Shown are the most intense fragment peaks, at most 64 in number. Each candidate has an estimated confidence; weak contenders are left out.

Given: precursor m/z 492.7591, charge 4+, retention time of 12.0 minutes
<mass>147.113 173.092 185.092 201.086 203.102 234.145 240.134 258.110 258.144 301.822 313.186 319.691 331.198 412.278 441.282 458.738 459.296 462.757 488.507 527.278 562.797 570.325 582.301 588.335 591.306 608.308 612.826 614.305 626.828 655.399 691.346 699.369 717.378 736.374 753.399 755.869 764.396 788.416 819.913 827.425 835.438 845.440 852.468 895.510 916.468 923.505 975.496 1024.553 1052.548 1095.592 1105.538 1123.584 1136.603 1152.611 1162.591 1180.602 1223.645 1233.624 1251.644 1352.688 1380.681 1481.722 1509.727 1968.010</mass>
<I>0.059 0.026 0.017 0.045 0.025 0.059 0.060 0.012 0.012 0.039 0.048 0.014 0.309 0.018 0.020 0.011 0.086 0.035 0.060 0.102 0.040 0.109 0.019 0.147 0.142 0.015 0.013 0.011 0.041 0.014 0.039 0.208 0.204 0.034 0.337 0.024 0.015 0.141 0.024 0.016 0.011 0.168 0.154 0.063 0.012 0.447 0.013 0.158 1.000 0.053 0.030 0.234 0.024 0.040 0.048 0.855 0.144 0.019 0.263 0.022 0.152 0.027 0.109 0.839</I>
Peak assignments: b9 at 1052.548, b11 at 1180.602, parent at 1968.010, b8 at 923.505, b6 at 753.399, y3 at 331.198, b12 at 1251.644, b10 at 1123.584, y6-H2O at 699.369, y6 at 717.378, y8 at 845.440, a9 at 1024.553, b7 at 852.468, b13 at 1380.681, y5 at 588.335, a12 at 1223.645, y7 at 788.416, b14 at 1509.727, y5-H2O at 570.325, y4 at 459.296, a8 at 895.510, int(EK-H2O) at 240.134, parent-NH3⁴⁺ at 488.507, y1 at 147.113, y2 at 234.145, a10 at 1095.592, y3-H2O at 313.186, b11-H2O at 1162.591, int(AE) at 201.086, a11 at 1152.611, b6-NH3 at 736.374, int(AE-CO) at 173.092, a13 at 1352.688, y4-H2O at 441.282, b12-H2O at 1233.624, b3 at 412.278, int(PS) at 185.092, y8-H2O at 827.425, y12²⁺ at 608.308, b5²⁺ at 319.691, int(EK) at 258.144, int(EAG) at 258.110, y9 at 916.468, y9²⁺ at 458.738, b7-NH3 at 835.438
Possible peptides:
* RVRPEDVAEAGAEEKPSK (99%)
Mods: none
Molecular formula: C82H138N26O30
Share of listed intensity explained: 91%
Source protein: ubiquitinyl hydrolase 1 (SMACR_12609, A0A8S8ZXM1)

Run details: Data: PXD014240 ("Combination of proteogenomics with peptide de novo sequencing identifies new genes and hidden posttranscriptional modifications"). Material from Sordaria macrospora was analysed. Conditions of this sample: strain: R19027 (wild type); genotype: wild type; genome: PRJNA391581; material: mycelium; time: 7 days; medium: BMM liquid medium; method: trypsin digestion, pH 8. The sample was digested using trypsin.